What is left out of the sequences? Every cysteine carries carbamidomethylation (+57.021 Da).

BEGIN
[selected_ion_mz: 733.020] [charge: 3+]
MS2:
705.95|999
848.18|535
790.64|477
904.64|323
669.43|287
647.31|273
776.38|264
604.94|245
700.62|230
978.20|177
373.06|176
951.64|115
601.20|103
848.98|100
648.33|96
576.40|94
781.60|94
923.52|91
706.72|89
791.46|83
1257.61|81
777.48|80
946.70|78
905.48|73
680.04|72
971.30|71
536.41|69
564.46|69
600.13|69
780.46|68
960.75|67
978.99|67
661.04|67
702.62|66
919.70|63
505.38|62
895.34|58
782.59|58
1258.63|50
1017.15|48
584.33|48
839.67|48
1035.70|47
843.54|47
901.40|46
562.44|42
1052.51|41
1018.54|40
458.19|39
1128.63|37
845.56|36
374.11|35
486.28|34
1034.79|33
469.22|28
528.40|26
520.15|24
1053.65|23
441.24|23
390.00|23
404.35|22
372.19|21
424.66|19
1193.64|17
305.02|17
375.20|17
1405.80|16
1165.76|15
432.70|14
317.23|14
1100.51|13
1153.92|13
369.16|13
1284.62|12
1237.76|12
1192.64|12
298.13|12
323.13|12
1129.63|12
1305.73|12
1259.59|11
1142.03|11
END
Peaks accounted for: 372.19 [b3-H2O], 373.06 [b3-NH3], 374.11 [b3-NH3 isotope], 390.00 [b3], 404.35 [y4], 486.28 [b4-NH3], 505.38 [y5], 576.40 [y6], 601.20 [b5-NH3], 604.94 [y11++], 647.31 [y7], 648.33 [y7 isotope], 669.43 [y12++], 776.38 [y8], 777.48 [y8 isotope], 781.60 [y14-H2O++], 790.64 [y14++], 848.18 [y15++], 904.64 [y16++], 923.52 [y9], 978.20 [y17++], 1052.51 [y10], 1053.65 [y10 isotope], 1257.61 [b10-NH3], 1258.63 [b10-NH3 isotope]
Hits:
* QNM[Oxidation]LDEIEREFEAATSGLK | 99%
PTMs: oxidation on M3
Molecular formula: C92H149N25O35S
Theoretical neutral mass: 2196.0369 Da
Cleavages seen: 13 of 18
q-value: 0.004
Stretches of unproven order: Q1-N2, E6-I7, S16-K19

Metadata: The sample is from Arabidopsis thaliana. Cleavage enzyme: trypsin. Acquired on LTQ Orbitrap Velos. Fragment tolerance: 0.5 m/z.